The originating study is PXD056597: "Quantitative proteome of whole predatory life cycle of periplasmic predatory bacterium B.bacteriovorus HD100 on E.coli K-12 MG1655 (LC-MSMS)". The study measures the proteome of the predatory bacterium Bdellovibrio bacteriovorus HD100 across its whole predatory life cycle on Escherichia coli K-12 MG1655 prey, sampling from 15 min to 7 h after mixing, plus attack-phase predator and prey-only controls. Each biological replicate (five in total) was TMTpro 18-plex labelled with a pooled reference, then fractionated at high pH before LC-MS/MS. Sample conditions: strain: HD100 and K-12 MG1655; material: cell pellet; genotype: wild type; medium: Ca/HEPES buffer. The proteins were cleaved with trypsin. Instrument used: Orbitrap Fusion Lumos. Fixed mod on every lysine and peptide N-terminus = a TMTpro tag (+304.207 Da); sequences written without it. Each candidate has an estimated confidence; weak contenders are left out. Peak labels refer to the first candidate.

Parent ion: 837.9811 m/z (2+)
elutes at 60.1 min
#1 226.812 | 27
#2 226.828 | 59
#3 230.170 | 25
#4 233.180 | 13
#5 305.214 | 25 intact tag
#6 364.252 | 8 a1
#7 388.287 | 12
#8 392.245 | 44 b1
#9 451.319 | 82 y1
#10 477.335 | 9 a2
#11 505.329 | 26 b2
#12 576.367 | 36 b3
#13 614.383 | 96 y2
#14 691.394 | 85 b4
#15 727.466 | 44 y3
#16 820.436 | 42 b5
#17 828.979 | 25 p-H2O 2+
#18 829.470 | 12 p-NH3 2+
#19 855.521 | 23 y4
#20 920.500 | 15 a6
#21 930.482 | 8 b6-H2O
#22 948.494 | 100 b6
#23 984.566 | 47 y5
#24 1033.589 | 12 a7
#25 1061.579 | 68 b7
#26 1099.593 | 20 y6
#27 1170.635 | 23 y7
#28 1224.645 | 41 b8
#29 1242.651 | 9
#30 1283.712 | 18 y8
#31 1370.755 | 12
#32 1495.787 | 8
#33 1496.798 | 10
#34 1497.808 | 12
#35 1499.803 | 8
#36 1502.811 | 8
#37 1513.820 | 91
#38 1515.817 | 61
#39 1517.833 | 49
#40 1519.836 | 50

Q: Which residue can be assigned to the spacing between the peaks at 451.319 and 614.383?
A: The peaks are 163.064 apart, matching tyrosine (Y) with residue mass 163.063.

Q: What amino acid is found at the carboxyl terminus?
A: K, that is, lysine.

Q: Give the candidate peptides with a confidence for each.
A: SLADEQIYK 0.99

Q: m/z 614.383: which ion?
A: At m/z 614.383 the ion is y2, which denotes the last 2 residues (YK), charge 1+.

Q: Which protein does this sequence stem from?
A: histidine kinase (cheA, Q6MQA1), residues 364 to 372.

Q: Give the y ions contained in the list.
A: y1, y2, y3, y4, y5, y6, y7 and y8.